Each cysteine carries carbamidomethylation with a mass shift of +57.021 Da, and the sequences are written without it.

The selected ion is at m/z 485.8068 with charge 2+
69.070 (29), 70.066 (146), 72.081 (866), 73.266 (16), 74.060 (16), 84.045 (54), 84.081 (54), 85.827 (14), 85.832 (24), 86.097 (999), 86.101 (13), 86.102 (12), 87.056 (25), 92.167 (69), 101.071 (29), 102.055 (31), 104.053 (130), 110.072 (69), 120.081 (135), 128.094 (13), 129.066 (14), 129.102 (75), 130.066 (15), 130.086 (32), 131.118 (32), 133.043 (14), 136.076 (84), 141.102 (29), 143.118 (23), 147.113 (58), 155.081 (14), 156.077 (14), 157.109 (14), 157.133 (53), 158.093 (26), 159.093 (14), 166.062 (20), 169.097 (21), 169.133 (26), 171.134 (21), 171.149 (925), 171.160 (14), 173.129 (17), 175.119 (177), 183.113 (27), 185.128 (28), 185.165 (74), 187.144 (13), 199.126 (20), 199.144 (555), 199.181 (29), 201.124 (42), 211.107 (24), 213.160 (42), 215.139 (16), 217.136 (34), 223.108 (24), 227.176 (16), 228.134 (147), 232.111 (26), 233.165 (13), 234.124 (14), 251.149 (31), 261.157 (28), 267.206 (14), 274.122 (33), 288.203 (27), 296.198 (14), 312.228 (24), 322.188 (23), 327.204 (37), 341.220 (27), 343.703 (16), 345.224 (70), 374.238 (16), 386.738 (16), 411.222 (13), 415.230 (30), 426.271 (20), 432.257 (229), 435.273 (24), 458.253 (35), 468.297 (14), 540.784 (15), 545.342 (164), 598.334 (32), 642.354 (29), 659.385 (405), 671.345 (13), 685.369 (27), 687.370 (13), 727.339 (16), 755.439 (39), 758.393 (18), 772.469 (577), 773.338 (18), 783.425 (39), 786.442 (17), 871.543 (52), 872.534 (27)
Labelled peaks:
72.08	V immonium
86.10	L/I immonium
87.06	N immonium
157.11	y1-H2O+
158.09	y1-NH3+
171.15	a2+
173.13	internal IS-CO
175.12	y1+
183.11	internal IS-H2O
185.17	internal VI-CO
199.14	b2+
201.12	internal IS
213.16	internal VI
228.13	internal IN
288.20	y2+
312.23	b3+
327.20	internal VIN
341.22	internal INI
345.22	y3+
386.74	y7++
415.23	y4-NH3+
426.27	b4+
432.26	y4+
545.34	y5+
642.35	y6-NH3+
659.39	y6+
755.44	y7-NH3+
772.47	y7+
871.54	y8+
Candidates, best first:
1) VVINISGLR (high)
Molecular formula: C43H79N13O12; Calculated monoisotopic mass: 969.5971 Da; Error: +2.0 ppm; Order not shown by the fragments: none

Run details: Sampled organism(s): Mus musculus. The protein sample was treated with trypsin for digestion. Precursors were fragmented using HCD; instrument: Q Exactive.